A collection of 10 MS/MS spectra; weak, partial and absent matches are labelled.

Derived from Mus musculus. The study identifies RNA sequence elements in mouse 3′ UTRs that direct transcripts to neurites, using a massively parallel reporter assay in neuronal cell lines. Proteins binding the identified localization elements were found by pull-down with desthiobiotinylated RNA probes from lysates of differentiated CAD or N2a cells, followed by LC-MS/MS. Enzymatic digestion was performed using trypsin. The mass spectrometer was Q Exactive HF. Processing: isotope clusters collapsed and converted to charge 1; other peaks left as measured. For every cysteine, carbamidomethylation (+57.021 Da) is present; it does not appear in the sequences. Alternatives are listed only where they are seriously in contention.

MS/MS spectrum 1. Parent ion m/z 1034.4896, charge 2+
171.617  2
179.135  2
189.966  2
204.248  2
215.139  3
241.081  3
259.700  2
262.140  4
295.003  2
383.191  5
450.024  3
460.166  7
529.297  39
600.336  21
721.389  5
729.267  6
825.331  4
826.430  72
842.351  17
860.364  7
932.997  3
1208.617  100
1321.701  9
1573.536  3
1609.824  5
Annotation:
262.140: y2
529.297: y5
600.336: y6
826.430: y8
1208.617: y12
1321.701: y13
460.166: b4
860.364: b8
729.267: b7-H2O
842.351: b8-H2O
383.191: internal-PEGV
Top candidate: SDQEGTELPEGVPEAPGIDK, high, 90%
Modifications: none | Formula: C87H138N22O36 | Mass error: +0.1 ppm | Intensity explained: 88% | Protein: DNA-directed RNA polymerase I subunit RPA1 (Polr1a, O35134) | Observed mass: 2066.965 Da | Order not shown by the fragments: S1-E4, G5-E7, P9-V12, P13-E14, P16-I18, D19-K20

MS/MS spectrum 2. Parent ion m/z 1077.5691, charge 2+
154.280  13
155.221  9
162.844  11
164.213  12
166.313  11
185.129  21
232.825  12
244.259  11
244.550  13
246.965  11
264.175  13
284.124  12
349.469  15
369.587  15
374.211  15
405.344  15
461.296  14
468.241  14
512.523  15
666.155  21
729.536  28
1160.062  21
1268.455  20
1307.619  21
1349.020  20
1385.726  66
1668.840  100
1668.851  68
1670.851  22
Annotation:
1385.726: y13
1668.840: y16
185.129: b2
284.124: internal-PDA
Top candidate: LAISTPDAPATQDGVESLLQK, low, 60%
Observed mass: 2153.124 Da

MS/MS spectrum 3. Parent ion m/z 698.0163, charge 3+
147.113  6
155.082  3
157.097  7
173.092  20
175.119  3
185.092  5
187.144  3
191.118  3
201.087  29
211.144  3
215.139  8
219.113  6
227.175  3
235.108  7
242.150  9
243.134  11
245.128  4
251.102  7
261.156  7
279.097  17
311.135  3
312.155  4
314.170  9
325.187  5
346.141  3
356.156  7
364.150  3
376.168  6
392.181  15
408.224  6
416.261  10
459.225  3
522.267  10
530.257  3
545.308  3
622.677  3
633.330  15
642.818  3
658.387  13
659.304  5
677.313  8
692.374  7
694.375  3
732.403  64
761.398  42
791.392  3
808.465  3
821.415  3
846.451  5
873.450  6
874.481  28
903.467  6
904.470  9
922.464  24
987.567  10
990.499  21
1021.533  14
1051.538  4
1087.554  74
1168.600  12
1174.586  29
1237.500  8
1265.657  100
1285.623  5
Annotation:
147.113: y1
261.156: y2
408.224: y3
522.267: y4
732.403: y6
846.451: y7
903.467: y8
990.499: y9
1087.554: y10
1174.586: y11
201.087: b2
314.170: b3
677.313: b6
1285.623: y12-NH3
642.818: y12-H2O 2+
659.304: b6-H2O
173.092: a2
325.187: internal-NPL
346.141: internal-ESF-H2O
356.156: internal-PSGN
364.150: internal-ESF
Top candidate: AELESFLQSPSGNPLNFNK, very high, 99%
Modifications: none | Formula: C93H142N24O31 | Mass error: -0.1 ppm | Intensity explained: 42% | Protein: Condensin-2 complex subunit G2 (Ncapg2, Q6DFV1) | Observed mass: 2091.027 Da | Order not shown by the fragments: A1-E2, E4-F6, L7-Q8, P14-L15

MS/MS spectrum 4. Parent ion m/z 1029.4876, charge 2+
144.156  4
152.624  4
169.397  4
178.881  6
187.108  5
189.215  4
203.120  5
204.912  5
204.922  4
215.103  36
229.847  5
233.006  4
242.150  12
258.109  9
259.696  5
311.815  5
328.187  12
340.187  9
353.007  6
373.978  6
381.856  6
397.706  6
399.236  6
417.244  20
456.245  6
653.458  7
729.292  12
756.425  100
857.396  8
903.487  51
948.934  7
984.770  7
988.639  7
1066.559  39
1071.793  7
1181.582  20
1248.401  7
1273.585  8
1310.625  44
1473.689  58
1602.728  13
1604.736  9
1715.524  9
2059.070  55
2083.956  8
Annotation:
417.244: y3
756.425: y6
903.487: y7
1066.559: y8
1181.582: y9
1310.625: y10
1473.689: y11
1602.728: y12
215.103: b2
328.187: b3
456.245: b4
399.236: y3-H2O
187.108: a2
242.150: internal-IQ
258.109: internal-QE
340.187: internal-PEI
Top candidate: DVIQEYEDYFPEIIER, very high, 99%
Modifications: none | Formula: C94H136N20O32 | Mass error: -1.1 ppm | Intensity explained: 66% | Protein: Melanoma-associated antigen D1 (Tro, Q6DIC6) | Observed mass: 2056.961 Da | Order not shown by the fragments: D1-V2, P11-I13, I14-R16

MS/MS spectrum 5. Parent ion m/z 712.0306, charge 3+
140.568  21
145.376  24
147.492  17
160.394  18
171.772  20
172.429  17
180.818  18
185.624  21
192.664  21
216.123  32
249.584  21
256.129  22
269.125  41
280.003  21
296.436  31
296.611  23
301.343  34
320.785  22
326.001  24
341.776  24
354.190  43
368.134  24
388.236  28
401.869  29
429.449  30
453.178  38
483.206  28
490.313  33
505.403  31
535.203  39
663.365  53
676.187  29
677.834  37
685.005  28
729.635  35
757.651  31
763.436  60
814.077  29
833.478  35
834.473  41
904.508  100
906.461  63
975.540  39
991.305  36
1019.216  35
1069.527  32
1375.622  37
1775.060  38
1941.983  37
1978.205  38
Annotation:
663.365: y6
833.478: y8
904.508: y9
975.540: y10
269.125: b3-H2O
677.834: b14-H2O 2+
Top candidate: TGQEYKPGNPSAAAVQTVSTK, low, 60%
Observed mass: 2133.070 Da

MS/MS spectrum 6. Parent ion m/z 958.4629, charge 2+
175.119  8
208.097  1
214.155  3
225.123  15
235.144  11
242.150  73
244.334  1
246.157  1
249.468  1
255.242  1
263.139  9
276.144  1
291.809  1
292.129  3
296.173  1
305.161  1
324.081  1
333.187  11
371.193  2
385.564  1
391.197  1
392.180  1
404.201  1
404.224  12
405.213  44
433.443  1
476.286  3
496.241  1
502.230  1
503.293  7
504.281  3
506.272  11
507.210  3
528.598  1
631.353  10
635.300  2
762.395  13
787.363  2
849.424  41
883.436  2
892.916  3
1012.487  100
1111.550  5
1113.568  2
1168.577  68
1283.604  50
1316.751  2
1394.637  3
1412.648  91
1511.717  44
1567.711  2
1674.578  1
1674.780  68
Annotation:
175.119: y1
246.157: y2
333.187: y3
404.224: y4
503.293: y5
631.353: y6
762.395: y7
849.424: y8
1012.487: y9
1111.550: y10
1168.577: y11
1283.604: y12
1412.648: y13
1511.717: y14
1674.780: y15
242.150: b2
405.213: b3
504.281: b4
1394.637: y13-H2O
892.916: y16-H2O 2+
225.123: b2-NH3
787.363: b7-H2O
214.155: a2
476.286: a4
235.144: internal-YV-CO
263.139: internal-YV
292.129: internal-QY
391.197: internal-QYV
392.180: internal-YVE
507.210: internal-YVED
Top candidate: LQYVEDGVYSMQVASAR, very high, 99%
Modifications: none | Formula: C83H130N22O28S | Mass error: -1.7 ppm | Intensity explained: 95% | Protein: Cytoskeleton-associated protein 4 (Ckap4, Q8BMK4) | Observed mass: 1914.911 Da | Order not shown by the fragments: L1-Q2

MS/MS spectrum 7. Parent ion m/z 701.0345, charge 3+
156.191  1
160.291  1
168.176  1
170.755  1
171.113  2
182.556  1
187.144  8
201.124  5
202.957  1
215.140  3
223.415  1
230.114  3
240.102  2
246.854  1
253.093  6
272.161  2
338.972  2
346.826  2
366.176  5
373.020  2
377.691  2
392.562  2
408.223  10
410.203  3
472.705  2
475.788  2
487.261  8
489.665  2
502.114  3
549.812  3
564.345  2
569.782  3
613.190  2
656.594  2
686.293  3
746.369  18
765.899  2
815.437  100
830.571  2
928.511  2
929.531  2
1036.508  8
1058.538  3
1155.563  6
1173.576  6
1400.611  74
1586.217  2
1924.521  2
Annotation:
815.437: y7
408.223: y7 2+
746.369: b8
1173.576: b12
1155.563: b12-H2O
187.144: internal-TL-CO
201.124: internal-SI
215.140: internal-TL
230.114: internal-TQ
Top candidate: KSTSSSPAPTQTLPNSITQR, low, 60%
Observed mass: 2100.082 Da

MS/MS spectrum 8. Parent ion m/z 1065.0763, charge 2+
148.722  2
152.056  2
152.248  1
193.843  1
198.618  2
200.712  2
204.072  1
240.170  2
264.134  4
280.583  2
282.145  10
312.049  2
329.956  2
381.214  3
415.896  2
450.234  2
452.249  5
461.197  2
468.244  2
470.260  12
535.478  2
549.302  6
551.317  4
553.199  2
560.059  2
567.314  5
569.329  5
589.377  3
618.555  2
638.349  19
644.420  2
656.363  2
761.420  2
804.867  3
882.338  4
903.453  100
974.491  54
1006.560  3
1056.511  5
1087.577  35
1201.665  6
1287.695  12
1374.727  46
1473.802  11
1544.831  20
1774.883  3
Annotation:
903.453: y9
974.491: y10
1087.577: y11
1287.695: y13
1374.727: y14
1473.802: y15
1544.831: y16
656.363: b7
468.244: b5-H2O
567.314: b6-H2O
638.349: b7-H2O
470.260: internal-PTTVA
569.329: internal-PTTVAV
Top candidate: SVPTTVAVSSLLAPATNQSSAK, high, 90%
Modifications: none | Formula: C91H157N25O33 | Mass error: +0.2 ppm | Intensity explained: 77% | Protein: E3 ubiquitin-protein ligase ZNF598 (Znf598, Q80YR4) | Observed mass: 2128.138 Da | Order not shown by the fragments: S1-V6, S10-L11, P14-K22

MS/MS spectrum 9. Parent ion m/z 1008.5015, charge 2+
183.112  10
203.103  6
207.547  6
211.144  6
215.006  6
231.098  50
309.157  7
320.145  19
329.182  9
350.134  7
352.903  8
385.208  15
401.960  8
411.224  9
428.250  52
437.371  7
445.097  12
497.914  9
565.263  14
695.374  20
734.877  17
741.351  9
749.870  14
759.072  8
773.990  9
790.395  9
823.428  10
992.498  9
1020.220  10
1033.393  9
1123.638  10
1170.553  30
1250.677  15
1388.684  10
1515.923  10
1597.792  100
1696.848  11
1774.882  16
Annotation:
320.145: y3
329.182: b3
428.250: b4
1250.677: b11
734.877: b13 2+
1597.792: b14
1696.848: b15
183.112: b2-NH3
411.224: b4-NH3
992.498: b9-NH3
790.395: b14-H2O 2+
203.103: internal-TE-CO
211.144: internal-PL
231.098: internal-TE
695.374: internal-PLENQL
Top candidate: AKEVPLENQLQSMEVTEA, high, 90%
Modifications: none | Formula: C85H142N22O32S | Mass error: +0.2 ppm | Intensity explained: 59% | Protein: Serine--tRNA ligase, cytoplasmic (Sars1, P26638) | Observed mass: 2014.988 Da | Order not shown by the fragments: A1-E3, P5-Q11, S12-M13, T16-A18

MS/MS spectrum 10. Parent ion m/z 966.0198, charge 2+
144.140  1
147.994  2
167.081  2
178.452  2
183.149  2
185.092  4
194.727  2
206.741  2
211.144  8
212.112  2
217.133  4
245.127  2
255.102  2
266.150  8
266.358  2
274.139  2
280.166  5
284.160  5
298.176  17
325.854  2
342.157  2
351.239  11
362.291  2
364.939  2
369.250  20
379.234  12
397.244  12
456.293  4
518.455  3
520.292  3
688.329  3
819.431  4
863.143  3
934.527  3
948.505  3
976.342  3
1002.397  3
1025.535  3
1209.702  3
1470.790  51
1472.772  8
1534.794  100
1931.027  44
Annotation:
520.292: y4
819.431: y7
1534.794: y13
211.144: b2
298.176: b3
397.244: b4
456.293: y4-CH4SO
1470.790: y13-CH4SO
280.166: b3-H2O
379.234: b4-H2O
183.149: a2
369.250: a4
1931.027: p
167.081: internal-PS-H2O
185.092: internal-PS
217.133: internal-PF-CO
245.127: internal-PF
266.150: internal-PSV-H2O
284.160: internal-PSV
Top candidate: LPSVPFETIQALDVVM[Oxidation]R, high, 90%
Modifications: oxidation on M16 | Formula: C87H143N21O26S | Mass error: +0.9 ppm | Intensity explained: 81% | Protein: Protein argonaute-2 (Ago2, Q8CJG0) | Observed mass: 1930.025 Da | Order not shown by the fragments: L1-P2, P5-Q10, A11-D13, V14-R17